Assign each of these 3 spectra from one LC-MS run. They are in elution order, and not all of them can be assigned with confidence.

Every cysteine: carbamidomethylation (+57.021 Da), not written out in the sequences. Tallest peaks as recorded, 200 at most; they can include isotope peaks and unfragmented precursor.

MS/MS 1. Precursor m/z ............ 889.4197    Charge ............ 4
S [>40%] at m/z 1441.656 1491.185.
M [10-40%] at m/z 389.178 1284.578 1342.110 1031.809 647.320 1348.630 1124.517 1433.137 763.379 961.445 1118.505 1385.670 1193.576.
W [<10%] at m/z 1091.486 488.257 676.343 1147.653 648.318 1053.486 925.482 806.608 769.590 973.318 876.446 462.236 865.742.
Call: GMLSQGVAVGSFFCCTYDLSSERTVPDIGCLK
Probability: 60%
Assignments: 1441.656: b14, 1491.185: y26^2, 389.178: b4, 1284.578: y21^2, 1433.137: y25-NH3^2, 961.445: y25^3

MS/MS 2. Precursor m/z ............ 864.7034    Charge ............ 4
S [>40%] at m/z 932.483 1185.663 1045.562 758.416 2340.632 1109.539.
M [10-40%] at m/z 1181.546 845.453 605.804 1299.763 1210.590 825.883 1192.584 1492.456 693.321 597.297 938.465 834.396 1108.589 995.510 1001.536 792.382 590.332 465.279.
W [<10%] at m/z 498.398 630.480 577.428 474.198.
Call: not identified

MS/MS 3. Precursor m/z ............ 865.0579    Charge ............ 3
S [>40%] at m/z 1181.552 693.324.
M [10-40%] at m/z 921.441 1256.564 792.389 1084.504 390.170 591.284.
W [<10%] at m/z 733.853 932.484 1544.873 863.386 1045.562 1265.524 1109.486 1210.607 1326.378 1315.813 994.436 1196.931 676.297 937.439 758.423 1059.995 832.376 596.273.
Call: YVGGIEEDMVDGFPYEVPEEYR
Probability: 90%
Monoisotopic mass: 2592.1366 Da; Explained intensity: 74%; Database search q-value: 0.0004
Assignments: 1181.552: y9, 693.324: y5, 921.441: y7, 792.389: y6, 1084.504: y8, 390.170: internal-PYE, 591.284: y9^2, 863.386: b8, 1265.524: b12, 994.436: b9, 676.297: y5-NH3, 596.273: y4

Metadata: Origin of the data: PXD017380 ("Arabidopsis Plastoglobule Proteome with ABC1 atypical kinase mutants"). Sample source (organism): Arabidopsis thaliana. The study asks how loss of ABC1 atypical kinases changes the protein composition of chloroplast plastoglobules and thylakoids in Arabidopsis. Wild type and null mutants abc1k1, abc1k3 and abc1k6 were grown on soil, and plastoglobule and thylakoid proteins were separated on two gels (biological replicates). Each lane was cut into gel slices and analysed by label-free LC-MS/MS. Recorded for this sample: strain: Col-0; time: 2.5 weeks growth; medium: soil, 16 hour photoperiod. Cleavage enzyme: trypsin. The peptides were measured on Q Exactive.